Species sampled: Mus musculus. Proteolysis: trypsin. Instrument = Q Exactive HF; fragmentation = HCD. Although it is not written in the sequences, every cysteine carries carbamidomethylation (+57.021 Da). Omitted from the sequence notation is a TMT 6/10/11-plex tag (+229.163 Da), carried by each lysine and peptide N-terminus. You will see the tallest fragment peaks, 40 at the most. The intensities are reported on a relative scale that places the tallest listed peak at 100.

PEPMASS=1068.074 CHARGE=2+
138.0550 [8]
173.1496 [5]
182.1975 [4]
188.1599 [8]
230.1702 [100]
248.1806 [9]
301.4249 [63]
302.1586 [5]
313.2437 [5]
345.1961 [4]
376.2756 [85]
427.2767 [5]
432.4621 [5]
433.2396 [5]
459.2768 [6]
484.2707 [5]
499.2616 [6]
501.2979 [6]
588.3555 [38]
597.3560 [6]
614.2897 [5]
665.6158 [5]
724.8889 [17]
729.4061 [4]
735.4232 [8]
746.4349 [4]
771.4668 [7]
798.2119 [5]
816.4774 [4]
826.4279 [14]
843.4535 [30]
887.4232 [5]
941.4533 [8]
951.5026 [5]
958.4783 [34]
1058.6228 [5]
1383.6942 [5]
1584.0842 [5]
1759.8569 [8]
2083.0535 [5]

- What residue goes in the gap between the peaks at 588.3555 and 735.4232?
  The interval measures 147.0677 and matches phenylalanine (F), residue mass 147.0684.

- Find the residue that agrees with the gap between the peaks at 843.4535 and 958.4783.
  The gap equals 115.0248 and corresponds to aspartate (D), which has a residue mass of 115.0269.

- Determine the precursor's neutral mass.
  Multiplying (m/z − 1.00728) by 2 gives a neutral mass of 2134.133 Da.

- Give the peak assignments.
  230.1702 intact tag | 345.1961 b1 | 376.2756 y1 | 484.2707 b2-NH3 | 499.2616 int RIND | 501.2979 b2 | 588.3555 y3 | 597.3560 b3-NH3 | 735.4232 y4 | 826.4279 b5-NH3 | 843.4535 b5 | 941.4533 b6-NH3 | 951.5026 y6 | 958.4783 b6 | 1383.6942 b10-NH3 | 1759.8569 b13

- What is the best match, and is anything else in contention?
  DRINDDLISEFPDK
Confidence in the match: 99%

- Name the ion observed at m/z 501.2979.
  The ion at m/z 501.2979 is b2, corresponding to the first 2 residues (DR), charge 1+.

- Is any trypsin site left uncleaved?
  Yes: after R2 (1 in all).